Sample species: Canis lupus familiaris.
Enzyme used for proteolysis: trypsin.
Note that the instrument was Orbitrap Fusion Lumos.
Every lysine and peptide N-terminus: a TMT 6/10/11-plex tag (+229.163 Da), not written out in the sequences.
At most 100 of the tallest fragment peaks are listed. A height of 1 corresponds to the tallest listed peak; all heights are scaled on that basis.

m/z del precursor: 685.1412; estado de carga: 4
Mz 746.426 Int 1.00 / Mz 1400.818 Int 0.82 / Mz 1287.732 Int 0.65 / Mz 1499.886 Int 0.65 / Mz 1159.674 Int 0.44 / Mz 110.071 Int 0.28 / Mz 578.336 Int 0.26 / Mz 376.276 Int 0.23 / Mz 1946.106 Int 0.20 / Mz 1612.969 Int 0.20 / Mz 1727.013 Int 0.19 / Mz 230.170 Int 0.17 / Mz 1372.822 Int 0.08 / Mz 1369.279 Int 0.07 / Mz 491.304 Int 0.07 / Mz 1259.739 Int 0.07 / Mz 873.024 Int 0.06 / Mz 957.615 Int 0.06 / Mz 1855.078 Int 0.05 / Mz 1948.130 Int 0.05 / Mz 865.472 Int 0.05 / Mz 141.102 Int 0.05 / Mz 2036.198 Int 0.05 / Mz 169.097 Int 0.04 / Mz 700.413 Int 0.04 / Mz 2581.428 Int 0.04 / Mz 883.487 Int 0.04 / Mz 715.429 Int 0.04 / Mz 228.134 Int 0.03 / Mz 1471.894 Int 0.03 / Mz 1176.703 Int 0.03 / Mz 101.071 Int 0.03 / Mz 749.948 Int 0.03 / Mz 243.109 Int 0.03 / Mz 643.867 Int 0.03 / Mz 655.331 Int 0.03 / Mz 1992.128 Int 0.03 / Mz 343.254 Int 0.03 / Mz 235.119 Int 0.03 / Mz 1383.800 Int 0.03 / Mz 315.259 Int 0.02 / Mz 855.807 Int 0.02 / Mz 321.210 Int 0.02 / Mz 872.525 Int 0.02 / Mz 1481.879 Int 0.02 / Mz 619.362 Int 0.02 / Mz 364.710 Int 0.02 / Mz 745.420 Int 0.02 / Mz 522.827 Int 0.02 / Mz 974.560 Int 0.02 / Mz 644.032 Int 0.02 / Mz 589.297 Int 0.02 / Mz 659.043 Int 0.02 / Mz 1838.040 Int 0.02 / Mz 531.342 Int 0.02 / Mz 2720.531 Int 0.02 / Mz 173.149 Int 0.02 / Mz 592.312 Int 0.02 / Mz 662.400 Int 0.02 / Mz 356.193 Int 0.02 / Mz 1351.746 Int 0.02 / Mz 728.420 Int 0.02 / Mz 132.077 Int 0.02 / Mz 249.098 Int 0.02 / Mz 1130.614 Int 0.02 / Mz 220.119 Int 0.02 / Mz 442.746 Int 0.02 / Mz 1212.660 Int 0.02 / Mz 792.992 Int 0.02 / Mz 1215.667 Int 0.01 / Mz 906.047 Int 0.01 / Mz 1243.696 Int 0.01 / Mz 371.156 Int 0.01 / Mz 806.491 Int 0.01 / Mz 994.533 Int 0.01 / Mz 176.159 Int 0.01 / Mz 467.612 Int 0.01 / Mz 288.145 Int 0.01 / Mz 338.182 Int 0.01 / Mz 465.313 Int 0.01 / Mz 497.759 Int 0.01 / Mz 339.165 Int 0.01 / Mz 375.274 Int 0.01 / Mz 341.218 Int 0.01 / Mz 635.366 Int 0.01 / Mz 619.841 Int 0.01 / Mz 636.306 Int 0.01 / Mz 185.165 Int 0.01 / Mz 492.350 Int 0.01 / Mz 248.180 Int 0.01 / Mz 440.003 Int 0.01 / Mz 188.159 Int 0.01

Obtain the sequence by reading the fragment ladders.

For the precursor at m/z 685.1412 in charge state 4+, the neutral mass is 2736.536 Da.

y ions in order from the C-terminus, measured from water plus a proton (19.018):
y1 376.276: +357.258 = K(+229.16)
y2 491.304: +115.028 = D
y3 578.336: +87.032 = S
y5 746.426: +168.090 = a gap that could be A + P
y6 883.487: +137.061 = H
Gap between the last y ion and the whole peptide (MH+): 1854.06 = a stretch that the mass alone does not identify

b fragments, read from the N-terminus, starting with one proton (1.007):
b1 343.254: +342.247 = L/I with the terminal +229.16
b? 957.615: +614.361 = a stretch that the mass alone does not identify
b? 1159.674: +202.059 = a gap that could be A + M, or C + V, or D + S
b? 1287.732: +128.058 = Q
b? 1400.818: +113.086 = L/I
b? 1499.886: +99.068 = V
b? 1612.969: +113.083 = L/I
b? 1727.013: +114.044 = N
b? 1855.078: +128.065 = Q
b? 1992.128: +137.050 = H

Together the steps give L{614.361}{202.059}QLVLNQH{168.090}SDK, with each open stretch written as its mass. L stands for leucine or isoleucine, which have the same mass.

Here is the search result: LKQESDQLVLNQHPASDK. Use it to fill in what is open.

K[+229.1629]QE accounts for the 614.361 gap (calc. 614.359).
SD accounts for the 202.059 gap (calc. 202.059).
PA accounts for the 168.090 gap (calc. 168.090).
Peptide mass: 2736.538 Da (calculated).

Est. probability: 99%
Fragment ions: y1+ = 376.28, y2+ = 491.30, y3+ = 578.34, y5+ = 746.43, y6+ = 883.49, y9++ = 619.84, b1+ = 343.25, b4+ = 957.62, b5++ = 522.83, b6+ = 1159.67, b7+ = 1287.73, b8+ = 1400.82, b9+ = 1499.89, b10+ = 1612.97, b11+ = 1727.01, b12+ = 1855.08, b13+ = 1992.13, y5-H2O+ = 728.42, y5-H2O++ = 364.71, y6-H2O+ = 865.47, y7-NH3++ = 497.76, b7-H2O++ = 635.37, b8-NH3+ = 1383.80, b9-H2O+ = 1481.88, b12-NH3+ = 1838.04, a1+ = 315.26, a7+ = 1259.74, a8+ = 1372.82, a9+ = 1471.89, prec++ = 1369.28, internal PA-CO = 141.10, internal PA = 169.10, internal LN = 228.13, internal HP = 235.12, internal NQ = 243.11, internal QLV = 341.22, internal LNQ = 356.19, internal PASD = 371.16, immonium Q = 101.07, immonium H = 110.07, intact tag = 230.17